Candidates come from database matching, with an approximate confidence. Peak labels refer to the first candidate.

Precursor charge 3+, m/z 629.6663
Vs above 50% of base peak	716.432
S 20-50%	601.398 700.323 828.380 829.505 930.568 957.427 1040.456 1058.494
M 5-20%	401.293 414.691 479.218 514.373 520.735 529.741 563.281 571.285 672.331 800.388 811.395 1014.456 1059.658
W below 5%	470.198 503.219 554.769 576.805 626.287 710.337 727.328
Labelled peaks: y(3) +LIR 401.293; y(4) +L 514.373; y(5) +S 601.398; y(6) +D 716.432; y(7) +L 829.505; y(8) +T 930.568; b(5) 571.285; b(6) +E 700.323; b(7) +Q 828.380; b(7)²⁺ 414.691; b(8) +E 957.427; b(8)²⁺ 479.218; b(9) +T 1058.494; b(9)²⁺ 529.741; b(14)²⁺ 800.388; b(9)-H2O 1040.456; b(9)-H2O²⁺ 520.735; a(6) 672.331
Top hit: TTRPDEQETLDSLLIR
Assignment confidence: 0.99
Modified residues: none; Molecular formula: C79H135N23O30; Bonds covered: 10 of 15; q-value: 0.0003; Neutral mass: 1885.977 Da; Order not shown by the fragments: T1-D5, I15-R16

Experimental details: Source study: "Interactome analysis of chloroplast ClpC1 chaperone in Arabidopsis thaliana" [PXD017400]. Organism: Arabidopsis thaliana. Protease used: trypsin. Spectra were acquired on Q Exactive.